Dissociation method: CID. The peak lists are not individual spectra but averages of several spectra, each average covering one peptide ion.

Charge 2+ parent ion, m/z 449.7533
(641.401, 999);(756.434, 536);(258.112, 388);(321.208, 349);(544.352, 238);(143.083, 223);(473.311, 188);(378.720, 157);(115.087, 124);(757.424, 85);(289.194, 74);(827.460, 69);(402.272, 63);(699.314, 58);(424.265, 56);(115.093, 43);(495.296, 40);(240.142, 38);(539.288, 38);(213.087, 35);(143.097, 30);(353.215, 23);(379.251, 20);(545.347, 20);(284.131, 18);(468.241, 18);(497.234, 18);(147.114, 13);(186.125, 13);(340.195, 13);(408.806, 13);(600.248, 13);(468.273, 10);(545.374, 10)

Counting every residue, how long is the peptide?
A total of 10 residues.

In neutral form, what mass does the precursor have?
In daltons, 897.492, from (m/z − 1.00728) × 2.

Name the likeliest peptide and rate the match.
AADPAALAAK
Est. probability: 0.99

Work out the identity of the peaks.
y1 +K: 147.11
y3 +AA: 289.19
y4 +L: 402.27
y5 +A: 473.31
y6 +A: 544.35
y7 +P: 641.40
y7^2: 321.21
y8 +D: 756.43
y8^2: 378.72
y9 +A: 827.46
b2 +AA: 143.08
b3 +D: 258.11
b6 +PAA: 497.23
a2: 115.09
int DP: 213.09
int ADP: 284.13
int PAALA: 424.27
int PAALAA: 495.30
y6+i: 545.35

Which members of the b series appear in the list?
b2, b3 and b6.

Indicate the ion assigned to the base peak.
The peak at m/z 641.401 comes from y7, that is, the last 7 residues (PAALAAK), charge 1+.

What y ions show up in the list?
y1, y3, y4, y5, y6, y7, y8 and y9.

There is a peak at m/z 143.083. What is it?
For m/z 143.083, the assignment is b2: the first 2 residues (AA), charge 1+.